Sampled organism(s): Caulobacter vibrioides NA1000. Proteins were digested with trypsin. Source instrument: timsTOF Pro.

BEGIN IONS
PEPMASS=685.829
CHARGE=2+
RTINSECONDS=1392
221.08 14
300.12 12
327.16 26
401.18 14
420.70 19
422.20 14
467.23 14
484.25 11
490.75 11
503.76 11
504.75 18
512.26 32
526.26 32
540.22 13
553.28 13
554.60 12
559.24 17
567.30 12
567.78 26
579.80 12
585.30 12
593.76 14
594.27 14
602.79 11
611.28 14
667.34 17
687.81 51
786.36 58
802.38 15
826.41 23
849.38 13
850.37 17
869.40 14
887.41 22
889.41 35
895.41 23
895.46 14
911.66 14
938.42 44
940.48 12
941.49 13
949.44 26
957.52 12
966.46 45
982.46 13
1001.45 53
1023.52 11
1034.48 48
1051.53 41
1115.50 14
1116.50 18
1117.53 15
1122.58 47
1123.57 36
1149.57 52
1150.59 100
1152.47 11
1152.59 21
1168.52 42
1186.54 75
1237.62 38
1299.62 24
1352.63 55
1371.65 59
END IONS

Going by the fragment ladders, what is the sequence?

The precursor at m/z 685.829, charge 2+, has a neutral mass of 1369.643 Da.

y-ion series, C-terminus onward, starting at 19.018 (water plus a proton):
y(n) 786.36: +767.34 = a gap of unknown composition
y(n) 887.41: +101.05 = T
y(n) 1001.45: +114.04 = N
y(n) 1115.50: +114.05 = N
y(n) 1186.54: +71.04 = A
y(n) 1299.62: +113.08 = L/I
Subtract the last y ion from the whole peptide (MH+): 71.03 = A

The b ladder begins at 1.007 (a proton) and is read from the N-terminus:
b(n) 484.25: +483.24 = a gap of unknown composition
b(n) 585.30: +101.05 = T
b(n) 938.42: +353.12 = a gap of unknown composition
b(n) 1150.59: +212.17 = a gap that fits L/I + V (order open)
b(n) 1237.62: +87.03 = S
How far from the last b ion to MH+ minus water? 115.02 = D

Reading, N- to C-terminus: ALANNT(353.12 Da)(212.17 Da)SD (unresolved stretches are given as masses). Read L as L or I.

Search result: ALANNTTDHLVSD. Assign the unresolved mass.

- TDH: calculated 353.134, observed 353.12
- LV: calculated 212.152, observed 212.17
The whole peptide comes to 1369.647 Da, against 1369.643 measured.

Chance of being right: 0.99
Matched peaks:
1150.59 b11
1186.54 y11
786.36 y7
1001.45 y9
1034.48 b10-NH3
938.42 b9
1168.52 y11-H2O
1237.62 b12
526.26 b10²⁺
1299.62 y12
887.41 y8
1116.50 y10 M+1
401.18 int. ANNT
467.23 b5-NH3
1115.50 y10
869.40 y8-H2O
585.30 b6
484.25 b5